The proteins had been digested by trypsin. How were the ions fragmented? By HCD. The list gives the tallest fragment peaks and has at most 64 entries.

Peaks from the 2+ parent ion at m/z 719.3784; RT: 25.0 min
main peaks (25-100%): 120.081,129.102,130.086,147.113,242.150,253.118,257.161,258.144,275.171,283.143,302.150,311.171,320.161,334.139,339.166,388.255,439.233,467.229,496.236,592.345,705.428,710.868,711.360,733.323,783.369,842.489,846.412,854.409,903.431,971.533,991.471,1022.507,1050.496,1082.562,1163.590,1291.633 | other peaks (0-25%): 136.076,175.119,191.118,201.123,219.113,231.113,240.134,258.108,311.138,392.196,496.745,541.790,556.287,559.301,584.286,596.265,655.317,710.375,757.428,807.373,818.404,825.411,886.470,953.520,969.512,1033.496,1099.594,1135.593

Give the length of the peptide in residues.
A total of 12 residues.

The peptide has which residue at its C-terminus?
K, that is, lysine.

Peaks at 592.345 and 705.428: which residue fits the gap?
That is a gap of 113.083, so it matches leucine or isoleucine (L/I) (residue mass 113.084).

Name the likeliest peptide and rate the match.
[Gln->pyro-Glu]-QNIQEHLGFLQK
Certainty: 0.99

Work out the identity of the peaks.
y1 = 147.113, y2 = 275.171, y3 = 388.255, y5 = 592.345, y6 = 705.428, y7 = 842.489, y8 = 971.533, y9 = 1099.594, b3 = 339.166, b4 = 467.229, b5 = 596.265, b6 = 733.323, b7 = 846.412, b8 = 903.431, b9 = 1050.496, b10 = 1163.590, b11 = 1291.633, y1-H2O = 129.102, y1-NH3 = 130.086, y2-H2O = 257.161, y2-NH3 = 258.144, y8-H2O = 953.520, y9-NH3 = 1082.562, y9-NH3²⁺ = 541.790, a3 = 311.171, a9 = 1022.507, a10 = 1135.593, parent-H2O²⁺ = 710.375, parent-NH3²⁺ = 710.868, int. IQ = 242.150, int. QE = 258.108, immonium F = 120.081
Likely also present: FADLHAYLDNMK (2+), giving b2 = 219.113, b3 = 334.139, y3 = 392.196, b5 = 584.286, b6 = 655.317, y6 = 783.369, y7 = 854.409, y8 = 991.471